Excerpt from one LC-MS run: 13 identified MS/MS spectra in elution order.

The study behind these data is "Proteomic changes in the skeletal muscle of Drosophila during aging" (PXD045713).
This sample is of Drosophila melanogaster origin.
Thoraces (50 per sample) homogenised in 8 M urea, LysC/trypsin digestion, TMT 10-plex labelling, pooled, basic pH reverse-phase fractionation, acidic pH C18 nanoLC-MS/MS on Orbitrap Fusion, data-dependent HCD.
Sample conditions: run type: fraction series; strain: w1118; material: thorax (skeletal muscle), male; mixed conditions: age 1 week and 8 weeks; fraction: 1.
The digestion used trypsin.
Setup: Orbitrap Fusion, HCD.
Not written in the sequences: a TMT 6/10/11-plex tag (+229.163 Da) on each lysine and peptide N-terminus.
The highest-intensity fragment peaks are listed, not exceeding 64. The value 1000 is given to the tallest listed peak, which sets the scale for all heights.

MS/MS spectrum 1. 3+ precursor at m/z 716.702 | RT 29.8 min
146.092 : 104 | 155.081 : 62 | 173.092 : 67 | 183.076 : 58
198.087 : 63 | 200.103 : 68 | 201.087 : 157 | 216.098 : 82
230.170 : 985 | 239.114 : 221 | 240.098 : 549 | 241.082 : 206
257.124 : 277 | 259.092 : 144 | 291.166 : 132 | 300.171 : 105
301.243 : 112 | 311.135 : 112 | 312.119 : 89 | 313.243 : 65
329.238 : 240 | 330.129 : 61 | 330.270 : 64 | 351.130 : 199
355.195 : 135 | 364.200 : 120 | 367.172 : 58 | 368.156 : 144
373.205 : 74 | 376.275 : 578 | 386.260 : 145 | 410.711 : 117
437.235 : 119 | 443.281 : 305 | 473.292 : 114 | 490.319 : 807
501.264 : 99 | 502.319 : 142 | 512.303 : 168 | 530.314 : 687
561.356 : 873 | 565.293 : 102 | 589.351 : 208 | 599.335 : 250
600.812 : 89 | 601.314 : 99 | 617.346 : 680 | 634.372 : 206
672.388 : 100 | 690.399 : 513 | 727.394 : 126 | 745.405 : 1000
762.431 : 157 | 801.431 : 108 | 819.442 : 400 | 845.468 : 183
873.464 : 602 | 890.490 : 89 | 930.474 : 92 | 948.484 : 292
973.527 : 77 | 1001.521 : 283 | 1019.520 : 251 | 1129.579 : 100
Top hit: VGGSSQQQQAEEEANK - very strong
Fragment annotation:
376.275 → y1
490.319 → y2
561.356 → y3
690.399 → y4
819.442 → y5
948.484 → y6
1019.520 → y7
329.238 → b1
386.260 → b2
443.281 → b3
530.314 → b4
617.346 → b5
745.405 → b6
873.464 → b7
1001.521 → b8
1129.579 → b9
473.292 → y2-NH3
672.388 → y4-H2O
801.431 → y5-H2O
930.474 → y6-H2O
565.293 → y8-H2O++
512.303 → b4-H2O
599.335 → b5-H2O
727.394 → b6-H2O
301.243 → a1
502.319 → a4
589.351 → a5
845.468 → a7
973.527 → a8
173.092 → int. AE-CO
183.076 → int. AE-H2O
198.087 → int. SQ-H2O
200.103 → int. QA
201.087 → int. AE
216.098 → int. SQ
241.082 → int. EE-H2O
257.124 → int. QQ
259.092 → int. EE
312.119 → int. AEE-H2O
330.129 → int. AEE
230.170 → whole tag

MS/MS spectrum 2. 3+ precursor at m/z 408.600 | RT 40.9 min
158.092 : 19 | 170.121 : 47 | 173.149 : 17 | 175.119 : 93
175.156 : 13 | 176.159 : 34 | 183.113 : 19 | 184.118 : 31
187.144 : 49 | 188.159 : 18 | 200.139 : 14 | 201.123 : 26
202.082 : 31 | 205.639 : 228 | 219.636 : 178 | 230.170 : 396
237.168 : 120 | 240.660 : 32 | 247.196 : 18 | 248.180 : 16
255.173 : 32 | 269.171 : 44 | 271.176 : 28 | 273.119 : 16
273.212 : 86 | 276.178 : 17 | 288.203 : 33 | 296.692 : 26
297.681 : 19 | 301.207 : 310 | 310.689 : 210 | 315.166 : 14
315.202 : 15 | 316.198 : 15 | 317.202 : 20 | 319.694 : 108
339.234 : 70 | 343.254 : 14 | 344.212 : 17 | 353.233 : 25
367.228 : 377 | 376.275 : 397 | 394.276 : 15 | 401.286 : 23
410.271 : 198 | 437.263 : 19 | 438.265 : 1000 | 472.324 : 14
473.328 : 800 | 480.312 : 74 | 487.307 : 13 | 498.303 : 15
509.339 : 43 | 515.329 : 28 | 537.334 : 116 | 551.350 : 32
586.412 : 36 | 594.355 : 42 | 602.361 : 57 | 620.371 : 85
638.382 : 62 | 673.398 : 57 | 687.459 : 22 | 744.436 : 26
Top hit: HLGTIPK - very strong
Fragment annotation:
376.275 → y1
473.328 → y2
237.168 → y2++
586.412 → y3
687.459 → y4
367.228 → b1
184.118 → b1++
480.312 → b2
240.660 → b2++
537.334 → b3
269.171 → b3++
638.382 → b4
319.694 → b4++
620.371 → b4-H2O
310.689 → b4-H2O++
339.234 → a1
509.339 → a3
230.170 → whole tag

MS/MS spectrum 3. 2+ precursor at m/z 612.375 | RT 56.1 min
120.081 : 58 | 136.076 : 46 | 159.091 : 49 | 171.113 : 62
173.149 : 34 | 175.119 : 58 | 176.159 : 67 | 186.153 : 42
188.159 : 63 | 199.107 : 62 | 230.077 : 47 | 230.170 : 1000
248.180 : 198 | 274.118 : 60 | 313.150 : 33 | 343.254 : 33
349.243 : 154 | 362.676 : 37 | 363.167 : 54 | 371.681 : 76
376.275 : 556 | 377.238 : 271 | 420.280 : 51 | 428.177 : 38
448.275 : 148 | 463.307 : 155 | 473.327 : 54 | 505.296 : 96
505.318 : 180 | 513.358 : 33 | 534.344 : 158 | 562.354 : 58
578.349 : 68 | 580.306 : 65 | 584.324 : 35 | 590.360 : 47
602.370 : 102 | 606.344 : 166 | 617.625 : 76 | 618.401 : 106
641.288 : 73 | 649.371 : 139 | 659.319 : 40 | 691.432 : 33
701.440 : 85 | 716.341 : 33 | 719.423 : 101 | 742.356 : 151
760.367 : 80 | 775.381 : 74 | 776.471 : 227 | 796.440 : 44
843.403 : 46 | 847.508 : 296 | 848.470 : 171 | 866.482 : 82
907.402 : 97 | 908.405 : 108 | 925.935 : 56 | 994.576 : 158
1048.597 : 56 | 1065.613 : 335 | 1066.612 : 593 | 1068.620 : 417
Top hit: FAGTLEK - very strong
Fragment annotation:
376.275 → y1
505.318 → y2
618.401 → y3
776.471 → y5
847.508 → y6
377.238 → b1
448.275 → b2
505.296 → b3
606.344 → b4
719.423 → b5
848.470 → b6
701.440 → y4-H2O
349.243 → a1
420.280 → a2
578.349 → a4
691.432 → a5
120.081 → immonium F
230.170 → whole tag

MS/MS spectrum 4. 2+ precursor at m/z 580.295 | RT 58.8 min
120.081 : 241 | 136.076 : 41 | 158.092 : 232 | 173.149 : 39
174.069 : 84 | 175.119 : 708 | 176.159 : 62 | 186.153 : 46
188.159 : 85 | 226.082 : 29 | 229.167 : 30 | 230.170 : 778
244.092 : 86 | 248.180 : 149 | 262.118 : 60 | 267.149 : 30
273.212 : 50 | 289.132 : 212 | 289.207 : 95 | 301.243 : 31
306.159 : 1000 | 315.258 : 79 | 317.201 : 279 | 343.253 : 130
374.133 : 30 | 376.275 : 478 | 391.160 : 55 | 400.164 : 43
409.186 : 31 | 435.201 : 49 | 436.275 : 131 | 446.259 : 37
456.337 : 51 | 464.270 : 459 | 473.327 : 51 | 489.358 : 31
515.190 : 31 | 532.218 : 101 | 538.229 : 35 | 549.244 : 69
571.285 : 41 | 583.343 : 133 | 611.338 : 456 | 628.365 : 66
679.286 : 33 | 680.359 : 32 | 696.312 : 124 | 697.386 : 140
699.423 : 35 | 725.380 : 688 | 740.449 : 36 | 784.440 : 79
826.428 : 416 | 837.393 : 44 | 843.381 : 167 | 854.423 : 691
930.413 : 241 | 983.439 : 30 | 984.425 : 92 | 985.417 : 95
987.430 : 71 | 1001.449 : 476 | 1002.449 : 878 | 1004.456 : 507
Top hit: SFFNEMR - strong
Fragment annotation:
175.119 → y1
306.159 → y2
435.201 → y3
549.244 → y4
696.312 → y5
843.381 → y6
317.201 → b1
464.270 → b2
611.338 → b3
725.380 → b4
854.423 → b5
158.092 → y1-NH3
289.132 → y2-NH3
532.218 → y4-NH3
679.286 → y5-NH3
446.259 → b2-H2O
837.393 → b5-NH3
289.207 → a1
436.275 → a2
583.343 → a3
697.386 → a4
826.428 → a5
571.285 → p-H2O++
226.082 → int. NE-H2O
244.092 → int. NE
262.118 → int. FN
391.160 → int. FNE
409.186 → int. FFN
538.229 → int. FFNE
120.081 → immonium F
230.170 → whole tag

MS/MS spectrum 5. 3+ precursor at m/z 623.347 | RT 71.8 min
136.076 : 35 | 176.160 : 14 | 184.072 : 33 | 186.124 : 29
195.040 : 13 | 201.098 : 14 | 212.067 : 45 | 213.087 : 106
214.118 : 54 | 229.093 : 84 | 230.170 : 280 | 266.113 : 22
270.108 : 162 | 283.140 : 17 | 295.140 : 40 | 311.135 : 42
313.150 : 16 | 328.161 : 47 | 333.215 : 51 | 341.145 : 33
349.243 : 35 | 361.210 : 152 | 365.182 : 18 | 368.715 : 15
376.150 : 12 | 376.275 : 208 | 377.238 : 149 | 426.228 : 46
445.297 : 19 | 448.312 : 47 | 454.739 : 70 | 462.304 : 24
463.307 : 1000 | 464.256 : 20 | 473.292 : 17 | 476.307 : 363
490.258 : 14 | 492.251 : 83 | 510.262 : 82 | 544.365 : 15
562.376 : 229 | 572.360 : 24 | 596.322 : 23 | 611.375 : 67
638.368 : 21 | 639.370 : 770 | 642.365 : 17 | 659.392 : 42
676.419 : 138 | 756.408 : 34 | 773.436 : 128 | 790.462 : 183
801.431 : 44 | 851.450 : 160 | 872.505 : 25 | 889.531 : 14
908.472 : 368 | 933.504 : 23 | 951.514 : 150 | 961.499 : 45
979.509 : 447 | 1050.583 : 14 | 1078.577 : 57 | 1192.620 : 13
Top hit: FVYPDGAVNNVSK - very strong
Fragment annotation:
376.275 → y1
463.307 → y2
562.376 → y3
676.419 → y4
790.462 → y5
889.531 → y6
377.238 → b1
476.307 → b2
639.370 → b3
851.450 → b5
908.472 → b6
979.509 → b7
1078.577 → b8
1192.620 → b9
445.297 → y2-H2O
544.365 → y3-H2O
659.392 → y4-NH3
773.436 → y5-NH3
872.505 → y6-NH3
961.499 → b7-H2O
349.243 → a1
448.312 → a2
611.375 → a3
951.514 → a7
1050.583 → a8
186.124 → int. VN-CO
201.098 → int. NN-CO
213.087 → int. PD
214.118 → int. VN
229.093 → int. NN
270.108 → int. PDG
328.161 → int. VNN
341.145 → int. PDGA
376.150 → int. YPD
136.076 → immonium Y
230.170 → whole tag

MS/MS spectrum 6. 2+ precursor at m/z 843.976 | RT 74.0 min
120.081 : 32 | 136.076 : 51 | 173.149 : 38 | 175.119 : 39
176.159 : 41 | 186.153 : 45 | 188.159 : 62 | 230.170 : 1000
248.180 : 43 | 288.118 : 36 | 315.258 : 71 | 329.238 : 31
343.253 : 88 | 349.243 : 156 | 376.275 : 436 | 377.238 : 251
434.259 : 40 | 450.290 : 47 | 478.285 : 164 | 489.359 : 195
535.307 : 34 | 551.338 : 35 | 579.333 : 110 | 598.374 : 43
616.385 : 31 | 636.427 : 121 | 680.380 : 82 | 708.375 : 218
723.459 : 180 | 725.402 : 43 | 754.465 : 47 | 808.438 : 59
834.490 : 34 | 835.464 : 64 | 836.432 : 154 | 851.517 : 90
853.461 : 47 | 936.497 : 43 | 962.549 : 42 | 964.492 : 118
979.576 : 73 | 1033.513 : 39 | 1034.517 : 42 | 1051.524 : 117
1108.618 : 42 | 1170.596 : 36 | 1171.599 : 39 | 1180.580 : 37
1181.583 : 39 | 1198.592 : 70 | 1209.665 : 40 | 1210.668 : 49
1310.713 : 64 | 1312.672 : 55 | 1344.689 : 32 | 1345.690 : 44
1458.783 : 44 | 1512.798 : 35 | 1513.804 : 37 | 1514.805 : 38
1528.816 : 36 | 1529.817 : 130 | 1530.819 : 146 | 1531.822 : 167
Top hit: FTTEQQSFLK - very strong
Fragment annotation:
376.275 → y1
489.359 → y2
636.427 → y3
723.459 → y4
851.517 → y5
979.576 → y6
1108.618 → y7
1209.665 → y8
1310.713 → y9
377.238 → b1
478.285 → b2
579.333 → b3
708.375 → b4
836.432 → b5
964.492 → b6
1051.524 → b7
1198.592 → b8
834.490 → y5-NH3
962.549 → y6-NH3
1033.513 → b7-H2O
1180.580 → b8-H2O
349.243 → a1
450.290 → a2
551.338 → a3
680.380 → a4
808.438 → a5
936.497 → a6
1170.596 → a8
835.464 → p-NH3++
120.081 → immonium F
230.170 → whole tag
1034.517 → b7-H2O iso1
1171.599 → a8 iso1
1181.583 → b8-H2O iso1
1210.668 → y8 iso1

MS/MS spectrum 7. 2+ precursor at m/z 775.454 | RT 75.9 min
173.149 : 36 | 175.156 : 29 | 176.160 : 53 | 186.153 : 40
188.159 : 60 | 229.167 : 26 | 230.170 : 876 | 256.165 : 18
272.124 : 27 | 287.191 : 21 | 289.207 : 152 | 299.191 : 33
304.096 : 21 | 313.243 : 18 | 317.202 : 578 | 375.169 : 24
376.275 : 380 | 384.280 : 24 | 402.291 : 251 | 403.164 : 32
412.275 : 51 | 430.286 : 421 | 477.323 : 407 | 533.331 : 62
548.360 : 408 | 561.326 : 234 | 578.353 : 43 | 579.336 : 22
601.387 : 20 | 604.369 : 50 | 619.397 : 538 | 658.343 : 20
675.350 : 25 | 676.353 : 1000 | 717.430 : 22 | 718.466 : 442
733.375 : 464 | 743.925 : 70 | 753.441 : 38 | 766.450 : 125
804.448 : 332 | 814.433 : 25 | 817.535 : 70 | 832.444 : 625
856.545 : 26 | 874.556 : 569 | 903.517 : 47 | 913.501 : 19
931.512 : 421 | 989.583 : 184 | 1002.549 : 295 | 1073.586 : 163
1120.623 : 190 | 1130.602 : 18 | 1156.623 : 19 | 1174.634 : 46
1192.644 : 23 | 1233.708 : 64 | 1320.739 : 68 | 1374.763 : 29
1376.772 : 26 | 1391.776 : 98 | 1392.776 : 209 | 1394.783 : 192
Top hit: SIMDGVVAATK - very strong
Fragment annotation:
376.275 → y1
477.323 → y2
548.360 → y3
619.397 → y4
718.466 → y5
817.535 → y6
874.556 → y7
989.583 → y8
1120.623 → y9
1233.708 → y10
317.202 → b1
430.286 → b2
561.326 → b3
676.353 → b4
733.375 → b5
832.444 → b6
931.512 → b7
1002.549 → b8
1073.586 → b9
1174.634 → b10
601.387 → y4-H2O
856.545 → y7-H2O
412.275 → b2-H2O
658.343 → b4-H2O
814.433 → b6-H2O
913.501 → b7-H2O
1156.623 → b10-H2O
289.207 → a1
402.291 → a2
533.331 → a3
804.448 → a6
903.517 → a7
766.450 → p-H2O++
256.165 → int. GVV
272.124 → int. DGV
304.096 → int. MDG
403.164 → int. MDGV
230.170 → whole tag

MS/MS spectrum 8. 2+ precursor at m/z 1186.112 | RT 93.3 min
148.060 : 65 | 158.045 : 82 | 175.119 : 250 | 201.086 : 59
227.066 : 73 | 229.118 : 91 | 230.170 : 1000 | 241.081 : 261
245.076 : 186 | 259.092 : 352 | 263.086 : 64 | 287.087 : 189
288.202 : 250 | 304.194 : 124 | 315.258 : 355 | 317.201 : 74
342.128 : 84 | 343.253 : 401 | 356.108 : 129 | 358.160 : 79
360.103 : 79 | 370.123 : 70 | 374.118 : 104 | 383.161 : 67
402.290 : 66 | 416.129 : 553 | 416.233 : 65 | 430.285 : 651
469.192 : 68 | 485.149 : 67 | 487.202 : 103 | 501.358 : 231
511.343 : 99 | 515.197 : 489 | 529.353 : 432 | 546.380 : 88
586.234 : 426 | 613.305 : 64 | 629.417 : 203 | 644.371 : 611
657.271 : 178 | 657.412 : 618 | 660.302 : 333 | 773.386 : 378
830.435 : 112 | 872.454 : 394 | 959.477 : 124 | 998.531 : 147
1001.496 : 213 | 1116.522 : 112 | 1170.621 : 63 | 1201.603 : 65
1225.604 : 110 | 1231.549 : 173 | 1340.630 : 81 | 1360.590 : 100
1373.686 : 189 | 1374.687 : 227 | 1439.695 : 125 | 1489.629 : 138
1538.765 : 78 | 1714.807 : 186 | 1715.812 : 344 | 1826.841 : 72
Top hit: ISVQPEDTALEEADLNELR - very strong
Fragment annotation:
175.119 → y1
288.202 → y2
644.371 → y5
830.435 → y7
959.477 → y8
1201.603 → y10
1373.686 → y12
1714.807 → y15
343.253 → b1
430.285 → b2
529.353 → b3
657.412 → b4
998.531 → b7
1170.621 → b9
511.343 → b3-H2O
315.258 → a1
402.290 → a2
501.358 → a3
629.417 → a4
342.128 → int. PED
230.170 → whole tag
1374.687 → y12 iso1
1715.812 → y15 iso1

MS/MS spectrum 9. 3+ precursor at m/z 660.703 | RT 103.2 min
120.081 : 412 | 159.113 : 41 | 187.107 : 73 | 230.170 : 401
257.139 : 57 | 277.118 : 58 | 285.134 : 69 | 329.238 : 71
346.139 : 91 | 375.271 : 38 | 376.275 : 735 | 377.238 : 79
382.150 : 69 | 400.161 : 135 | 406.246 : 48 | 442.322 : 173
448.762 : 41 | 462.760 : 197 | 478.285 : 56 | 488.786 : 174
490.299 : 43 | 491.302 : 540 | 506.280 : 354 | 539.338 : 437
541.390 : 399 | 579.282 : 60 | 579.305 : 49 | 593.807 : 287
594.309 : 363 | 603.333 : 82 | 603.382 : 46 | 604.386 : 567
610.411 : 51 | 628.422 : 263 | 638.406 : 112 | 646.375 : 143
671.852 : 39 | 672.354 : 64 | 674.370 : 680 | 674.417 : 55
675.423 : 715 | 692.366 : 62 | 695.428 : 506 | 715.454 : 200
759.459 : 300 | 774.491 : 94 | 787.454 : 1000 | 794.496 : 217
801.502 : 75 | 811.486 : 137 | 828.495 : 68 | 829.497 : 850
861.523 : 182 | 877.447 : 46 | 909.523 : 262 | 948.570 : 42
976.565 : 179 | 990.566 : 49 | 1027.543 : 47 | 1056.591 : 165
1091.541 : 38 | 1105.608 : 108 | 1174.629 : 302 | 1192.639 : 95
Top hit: FEPALHFDVGVYK - very strong
Fragment annotation:
376.275 → y1
539.338 → y2
638.406 → y3
695.428 → y4
794.496 → y5
909.523 → y6
1056.591 → y7
377.238 → b1
506.280 → b2
603.333 → b3
674.370 → b4
787.454 → b5
462.760 → b6++
593.807 → b8++
671.852 → b10++
478.285 → a2
646.375 → a4
759.459 → a5
257.139 → int. HF-CO
285.134 → int. HF
400.161 → int. HFD
120.081 → immonium F
230.170 → whole tag
594.309 → b8++ iso1
672.354 → b10++ iso1

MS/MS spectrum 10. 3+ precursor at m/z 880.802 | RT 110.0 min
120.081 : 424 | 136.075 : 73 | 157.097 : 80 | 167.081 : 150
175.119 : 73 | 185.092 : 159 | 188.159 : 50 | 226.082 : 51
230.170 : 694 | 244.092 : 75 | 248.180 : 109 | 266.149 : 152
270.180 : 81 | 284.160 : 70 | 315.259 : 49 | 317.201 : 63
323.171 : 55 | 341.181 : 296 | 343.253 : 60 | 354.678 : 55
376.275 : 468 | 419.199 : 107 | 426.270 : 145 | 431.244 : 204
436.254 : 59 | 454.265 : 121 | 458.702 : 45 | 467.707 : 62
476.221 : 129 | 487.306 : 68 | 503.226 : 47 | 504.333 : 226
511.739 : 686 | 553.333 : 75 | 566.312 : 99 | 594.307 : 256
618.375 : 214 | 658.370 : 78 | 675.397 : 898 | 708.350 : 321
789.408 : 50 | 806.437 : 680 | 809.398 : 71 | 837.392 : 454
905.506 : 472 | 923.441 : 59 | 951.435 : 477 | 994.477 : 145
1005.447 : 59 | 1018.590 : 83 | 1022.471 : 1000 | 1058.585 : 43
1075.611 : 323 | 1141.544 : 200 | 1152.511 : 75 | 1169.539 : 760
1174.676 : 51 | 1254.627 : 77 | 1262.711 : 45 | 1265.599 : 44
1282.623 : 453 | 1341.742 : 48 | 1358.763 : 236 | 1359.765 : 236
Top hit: SNYNENAFLPSVGIVMGNQK - very strong
Fragment annotation:
376.275 → y1
504.333 → y2
618.375 → y3
675.397 → y4
806.437 → y5
905.506 → y6
1018.590 → y7
1075.611 → y8
1174.676 → y9
1358.763 → y11
317.201 → b1
431.244 → b2
594.307 → b3
708.350 → b4
837.392 → b5
951.435 → b6
1022.471 → b7
1169.539 → b8
1282.623 → b9
487.306 → y2-NH3
658.370 → y4-NH3
789.408 → y5-NH3
1058.585 → y8-NH3
1341.742 → y11-NH3
1005.447 → b7-NH3
1152.511 → b8-NH3
1265.599 → b9-NH3
566.312 → a3
809.398 → a5
923.441 → a6
994.477 → a7
1141.544 → a8
1254.627 → a9
157.097 → int. VG
167.081 → int. PS-H2O
185.092 → int. PS
226.082 → int. NE-H2O
244.092 → int. NE
266.149 → int. PSV-H2O
270.180 → int. VGI
284.160 → int. PSV
341.181 → int. PSVG
454.265 → int. PSVGI
553.333 → int. PSVGIV
120.081 → immonium F
136.075 → immonium Y
230.170 → whole tag
1359.765 → y11 iso1

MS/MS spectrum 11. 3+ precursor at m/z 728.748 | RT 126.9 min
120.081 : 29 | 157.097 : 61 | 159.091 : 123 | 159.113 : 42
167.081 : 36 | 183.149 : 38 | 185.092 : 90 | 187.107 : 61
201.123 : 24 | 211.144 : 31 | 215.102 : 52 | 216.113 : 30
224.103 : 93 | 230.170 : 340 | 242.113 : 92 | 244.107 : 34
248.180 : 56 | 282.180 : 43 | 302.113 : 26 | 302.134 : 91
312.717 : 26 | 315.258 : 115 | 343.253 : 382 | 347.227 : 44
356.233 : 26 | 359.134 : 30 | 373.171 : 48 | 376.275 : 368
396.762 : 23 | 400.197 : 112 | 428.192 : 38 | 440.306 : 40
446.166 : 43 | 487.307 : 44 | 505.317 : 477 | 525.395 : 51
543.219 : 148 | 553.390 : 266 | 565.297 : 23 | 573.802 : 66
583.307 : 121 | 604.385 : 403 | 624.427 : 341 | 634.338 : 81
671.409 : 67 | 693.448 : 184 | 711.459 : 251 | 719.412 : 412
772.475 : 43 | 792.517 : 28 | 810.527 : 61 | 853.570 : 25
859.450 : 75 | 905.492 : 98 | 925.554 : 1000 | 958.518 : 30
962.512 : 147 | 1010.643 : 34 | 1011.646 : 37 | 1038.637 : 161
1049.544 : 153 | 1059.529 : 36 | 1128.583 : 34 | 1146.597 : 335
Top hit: LPIASVDIPSGWDVEK - very strong
Fragment annotation:
376.275 → y1
505.317 → y2
604.385 → y3
719.412 → y4
905.492 → y5
962.512 → y6
1049.544 → y7
1146.597 → y8
573.802 → y8++
343.253 → b1
440.306 → b2
553.390 → b3
624.427 → b4
711.459 → b5
810.527 → b6
925.554 → b7
1038.637 → b8
487.307 → y2-H2O
1128.583 → y8-H2O
693.448 → b5-H2O
792.517 → b6-H2O
315.258 → a1
525.395 → a3
1010.643 → a8
157.097 → int. PS-CO
159.113 → int. SV-CO
167.081 → int. PS-H2O
183.149 → int. PI-CO
185.092 → int. PS
187.107 → int. SV
211.144 → int. PI
215.102 → int. VD
216.113 → int. GW-CO
224.103 → int. PSG-H2O
242.113 → int. PSG
244.107 → int. GW
282.180 → int. PIA
302.113 → int. WD
302.134 → int. SVD
359.134 → int. GWD
373.171 → int. ASVD
428.192 → int. PSGW
446.166 → int. SGWD
543.219 → int. PSGWD
583.307 → int. PIASVD
159.091 → immonium W
230.170 → whole tag
1011.646 → a8 iso1

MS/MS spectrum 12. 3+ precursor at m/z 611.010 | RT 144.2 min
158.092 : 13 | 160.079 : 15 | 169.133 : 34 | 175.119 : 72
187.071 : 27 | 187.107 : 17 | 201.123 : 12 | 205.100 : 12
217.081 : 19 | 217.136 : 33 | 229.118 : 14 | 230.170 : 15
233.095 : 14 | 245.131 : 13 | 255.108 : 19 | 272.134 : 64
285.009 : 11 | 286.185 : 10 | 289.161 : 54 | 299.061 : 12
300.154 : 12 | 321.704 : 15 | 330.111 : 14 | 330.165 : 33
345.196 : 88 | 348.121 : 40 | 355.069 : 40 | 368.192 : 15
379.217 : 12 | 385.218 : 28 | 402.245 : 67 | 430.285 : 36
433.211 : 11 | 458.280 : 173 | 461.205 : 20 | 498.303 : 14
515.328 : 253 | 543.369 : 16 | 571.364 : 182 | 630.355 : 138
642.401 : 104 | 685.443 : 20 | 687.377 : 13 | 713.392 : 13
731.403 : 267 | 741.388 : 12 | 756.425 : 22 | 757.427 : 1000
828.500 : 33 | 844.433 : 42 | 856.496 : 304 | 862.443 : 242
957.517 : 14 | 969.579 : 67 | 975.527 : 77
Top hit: DILADVLMTDLLNR - very strong
Fragment annotation:
175.119 → y1
289.161 → y2
402.245 → y3
515.328 → y4
630.355 → y5
731.403 → y6
862.443 → y7
975.527 → y8
687.377 → y12++
345.196 → b1
458.280 → b2
571.364 → b3
642.401 → b4
757.427 → b5
856.496 → b6
969.579 → b7
158.092 → y1-NH3
272.134 → y2-NH3
385.218 → y3-NH3
498.303 → y4-NH3
713.392 → y6-H2O
844.433 → y7-H2O
957.517 → y8-H2O
430.285 → a2
543.369 → a3
828.500 → a6
187.071 → int. AD
201.123 → int. DL-CO
205.100 → int. MT-CO
217.081 → int. TD
217.136 → int. LM-CO
229.118 → int. DL
233.095 → int. MT
245.131 → int. LM
300.154 → int. LAD
330.111 → int. MTD-H2O
330.165 → int. TDL
348.121 → int. MTD
461.205 → int. LMTD
230.170 → whole tag

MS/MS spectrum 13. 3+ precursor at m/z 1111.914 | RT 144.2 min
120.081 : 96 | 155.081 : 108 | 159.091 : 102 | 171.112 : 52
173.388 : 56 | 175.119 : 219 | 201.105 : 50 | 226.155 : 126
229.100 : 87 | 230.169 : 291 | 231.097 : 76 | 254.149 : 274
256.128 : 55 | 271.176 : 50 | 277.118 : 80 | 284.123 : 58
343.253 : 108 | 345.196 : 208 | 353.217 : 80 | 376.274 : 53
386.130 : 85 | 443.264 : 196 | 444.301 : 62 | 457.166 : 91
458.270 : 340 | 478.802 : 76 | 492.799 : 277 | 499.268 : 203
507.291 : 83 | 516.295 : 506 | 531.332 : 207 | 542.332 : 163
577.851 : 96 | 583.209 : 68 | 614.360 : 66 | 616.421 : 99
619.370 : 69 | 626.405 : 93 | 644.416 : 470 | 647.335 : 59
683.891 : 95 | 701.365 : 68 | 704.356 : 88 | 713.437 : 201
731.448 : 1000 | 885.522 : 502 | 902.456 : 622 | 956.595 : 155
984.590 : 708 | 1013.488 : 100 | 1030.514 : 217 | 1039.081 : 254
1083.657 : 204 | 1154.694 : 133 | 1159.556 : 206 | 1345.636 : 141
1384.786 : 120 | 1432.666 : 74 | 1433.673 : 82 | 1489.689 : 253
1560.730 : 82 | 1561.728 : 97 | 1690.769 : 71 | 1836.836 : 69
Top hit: ITSISPGVVATEIFEAGSWEQPTGMPMLR - strong
Fragment annotation:
175.119 → y1
516.295 → y4
647.335 → y5
704.356 → y6
902.456 → y8
1030.514 → y9
1159.556 → y10
1345.636 → y11
1432.666 → y12
1489.689 → y13
1560.730 → y14
1836.836 → y16
343.253 → b1
444.301 → b2
531.332 → b3
644.416 → b4
731.448 → b5
885.522 → b7
984.590 → b8
1083.657 → b9
1154.694 → b10
1384.786 → b12
271.176 → y2-NH3
499.268 → y4-NH3
1013.488 → y9-NH3
626.405 → b4-H2O
713.437 → b5-H2O
616.421 → a4
956.595 → a8
155.081 → int. PG
171.112 → int. VA
201.105 → int. MP-CO
229.100 → int. MP
231.097 → int. TE
254.149 → int. PGV
256.128 → int. PTG
277.118 → int. FE
353.217 → int. PGVV
120.081 → immonium F
159.091 → immonium W
230.169 → whole tag
1433.673 → y12 iso1
1561.728 → y14 iso1